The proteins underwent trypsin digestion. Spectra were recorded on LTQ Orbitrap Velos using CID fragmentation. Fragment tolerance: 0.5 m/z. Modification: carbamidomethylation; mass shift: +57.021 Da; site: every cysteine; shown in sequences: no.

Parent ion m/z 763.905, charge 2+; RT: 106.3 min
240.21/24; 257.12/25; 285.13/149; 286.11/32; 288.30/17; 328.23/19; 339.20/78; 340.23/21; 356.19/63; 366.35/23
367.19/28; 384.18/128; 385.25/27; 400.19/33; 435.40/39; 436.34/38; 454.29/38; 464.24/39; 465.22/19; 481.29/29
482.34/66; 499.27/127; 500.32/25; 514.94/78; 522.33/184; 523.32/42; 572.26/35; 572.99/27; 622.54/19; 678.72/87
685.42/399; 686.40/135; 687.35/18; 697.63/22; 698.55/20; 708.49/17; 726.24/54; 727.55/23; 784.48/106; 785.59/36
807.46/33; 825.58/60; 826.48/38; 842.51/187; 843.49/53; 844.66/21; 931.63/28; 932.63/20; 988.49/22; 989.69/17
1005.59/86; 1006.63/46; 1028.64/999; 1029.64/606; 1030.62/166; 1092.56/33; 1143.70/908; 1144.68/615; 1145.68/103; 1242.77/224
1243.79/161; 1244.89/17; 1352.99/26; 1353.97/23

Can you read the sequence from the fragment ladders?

Charge 2+ and m/z 763.905 put the neutral mass of the precursor at 1525.795 Da.

With water plus a proton (19.018) as the starting point, the y ladder from the C-terminus reads:
y2 288.30: +269.28 = a mass that would fit L/I + R
y3 435.40: +147.10 = F
y4 522.33: +86.93 = S
y5 685.42: +163.09 = Y
y6 784.48: +99.06 = V
y7 931.63: +147.15 = F
y8 1028.64: +97.01 = P
y9 1143.70: +115.06 = D
y10 1242.77: +99.07 = V
Last y ion to MH+: 284.03 = a mass that would fit F + H, or H + M(+15.99), or K/Q + R

The b ladder begins at 1.007 (a proton) and is read from the N-terminus:
b? 285.13: +284.12 = a mass that would fit F + H, or H + M(+15.99), or K/Q + R
b? 384.18: +99.05 = V
b? 499.27: +115.09 = D
b? 842.51: +343.24 = a gap of unknown composition
b? 1005.59: +163.08 = Y
b? 1092.56: +86.97 = S
The whole peptide (MH+ - H2O) lies 416.23 above the last b ion, matching a gap of unknown composition

Sequence with mass gaps: (284.12 Da)VDPFVYSF(269.28 Da).

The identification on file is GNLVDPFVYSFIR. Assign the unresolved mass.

Gap 284.12 -> GNL (284.148)
Gap 269.28 -> IR (269.185)
Calculated mass 1525.793 Da; observed 1525.795 Da.

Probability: 99%
Assigned peaks:
m/z 257.12: a(3)
m/z 285.13: b(3)
m/z 288.30: y(2)
m/z 356.19: a(4)
m/z 366.35: b(4)-H2O
m/z 367.19: b(4)-NH3
m/z 384.18: b(4)
m/z 385.25: b(4) isotope
m/z 435.40: y(3)
m/z 481.29: b(5)-H2O
m/z 482.34: b(5)-NH3
m/z 499.27: b(5)
m/z 500.32: b(5) isotope
m/z 514.94: y(8)++
m/z 522.33: y(4)
m/z 523.32: y(4) isotope
m/z 572.26: y(9)++
m/z 678.72: y(11)++
m/z 685.42: y(5)
m/z 686.40: y(5) isotope
m/z 784.48: y(6)
m/z 785.59: y(6) isotope
m/z 825.58: b(8)-NH3
m/z 826.48: b(8)-NH3 isotope
m/z 842.51: b(8)
m/z 843.49: b(8) isotope
m/z 931.63: y(7)
m/z 932.63: y(7) isotope
m/z 988.49: b(9)-NH3
m/z 1005.59: b(9)
m/z 1006.63: b(9) isotope
m/z 1028.64: y(8)
m/z 1029.64: y(8) isotope
m/z 1092.56: b(10)
m/z 1143.70: y(9)
m/z 1144.68: y(9) isotope
m/z 1242.77: y(10)
m/z 1243.79: y(10) isotope